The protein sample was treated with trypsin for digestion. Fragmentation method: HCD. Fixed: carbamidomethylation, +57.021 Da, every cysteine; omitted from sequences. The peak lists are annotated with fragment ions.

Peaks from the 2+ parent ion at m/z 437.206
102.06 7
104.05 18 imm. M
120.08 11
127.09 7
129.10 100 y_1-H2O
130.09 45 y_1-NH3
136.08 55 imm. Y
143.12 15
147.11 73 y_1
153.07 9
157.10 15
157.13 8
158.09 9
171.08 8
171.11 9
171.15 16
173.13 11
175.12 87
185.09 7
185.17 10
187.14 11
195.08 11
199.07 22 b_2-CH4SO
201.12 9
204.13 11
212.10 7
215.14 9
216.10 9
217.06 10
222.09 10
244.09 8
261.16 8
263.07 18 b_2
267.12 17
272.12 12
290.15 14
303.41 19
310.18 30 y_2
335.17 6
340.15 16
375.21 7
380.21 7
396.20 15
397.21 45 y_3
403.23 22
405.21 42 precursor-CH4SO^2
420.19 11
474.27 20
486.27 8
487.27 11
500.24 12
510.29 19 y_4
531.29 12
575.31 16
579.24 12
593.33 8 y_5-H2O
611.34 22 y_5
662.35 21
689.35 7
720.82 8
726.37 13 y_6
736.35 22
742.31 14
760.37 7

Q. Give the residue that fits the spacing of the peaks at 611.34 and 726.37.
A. It works out to 115.03, which fits aspartate (D) (residue mass 115.03).

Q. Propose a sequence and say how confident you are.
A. M(+15.99)DTLSYK (near certain)

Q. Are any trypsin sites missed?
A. None.

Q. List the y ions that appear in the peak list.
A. y1, y2, y3, y4, y5 and y6.

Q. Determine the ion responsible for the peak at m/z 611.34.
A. m/z 611.34 is due to y_5, that is, the last 5 residues (TLSYK), charge 1+.